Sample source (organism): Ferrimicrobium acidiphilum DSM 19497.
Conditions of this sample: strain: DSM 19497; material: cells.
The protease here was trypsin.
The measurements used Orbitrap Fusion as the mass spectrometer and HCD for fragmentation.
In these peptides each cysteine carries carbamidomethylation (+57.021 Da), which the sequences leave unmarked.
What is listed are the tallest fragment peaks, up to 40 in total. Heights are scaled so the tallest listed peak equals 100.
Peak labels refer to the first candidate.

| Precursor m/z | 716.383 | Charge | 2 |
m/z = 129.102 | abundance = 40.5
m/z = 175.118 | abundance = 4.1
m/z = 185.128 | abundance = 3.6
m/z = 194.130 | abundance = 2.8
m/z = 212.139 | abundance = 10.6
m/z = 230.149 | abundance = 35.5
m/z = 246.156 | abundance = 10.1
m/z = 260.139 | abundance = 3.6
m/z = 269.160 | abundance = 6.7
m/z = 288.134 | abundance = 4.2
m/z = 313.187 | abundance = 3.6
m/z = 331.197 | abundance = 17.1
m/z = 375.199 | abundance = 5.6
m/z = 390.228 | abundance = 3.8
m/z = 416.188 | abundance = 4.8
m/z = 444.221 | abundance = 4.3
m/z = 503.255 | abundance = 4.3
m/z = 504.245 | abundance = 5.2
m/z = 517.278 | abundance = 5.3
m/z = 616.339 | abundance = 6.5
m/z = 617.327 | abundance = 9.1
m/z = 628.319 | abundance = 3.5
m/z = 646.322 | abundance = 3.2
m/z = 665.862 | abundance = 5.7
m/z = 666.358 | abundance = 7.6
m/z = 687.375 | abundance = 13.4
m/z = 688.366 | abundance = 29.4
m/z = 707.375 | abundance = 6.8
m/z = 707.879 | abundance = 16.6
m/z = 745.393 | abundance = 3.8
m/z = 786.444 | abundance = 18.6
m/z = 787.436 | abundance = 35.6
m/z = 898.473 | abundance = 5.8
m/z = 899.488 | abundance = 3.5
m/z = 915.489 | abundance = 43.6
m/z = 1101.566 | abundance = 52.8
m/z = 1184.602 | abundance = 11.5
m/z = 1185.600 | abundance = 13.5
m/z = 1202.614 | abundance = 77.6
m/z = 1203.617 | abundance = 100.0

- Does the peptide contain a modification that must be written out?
  Yes, modified as follows: deamidation on Q5.

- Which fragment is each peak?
  175.118 y1; 185.128 AL internal; 212.139 b2-18; 230.149 b2; 246.156 y2; 260.139 TW-28 internal; 288.134 TW internal; 313.187 b3-18; 331.197 b3; 375.199 y3; 503.255 y4; 517.278 b4; 616.339 y5; 646.322 b5; 665.862 y11(2+); 666.358 y11(2+)+i; 687.375 y6; 707.375 prec-18(2+); 707.879 prec-17(2+); 745.393 b6; 786.444 y7; 898.473 y8-17; 915.489 y8; 1101.566 y9; 1184.602 y10-18; 1185.600 y10-17; 1202.614 y10; 1203.617 y10+i

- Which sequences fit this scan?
  TKTWQ[Deamidated]VALQEAR
Certainty: very strong, 98%

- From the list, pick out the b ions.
  b2, b3, b4, b5 and b6.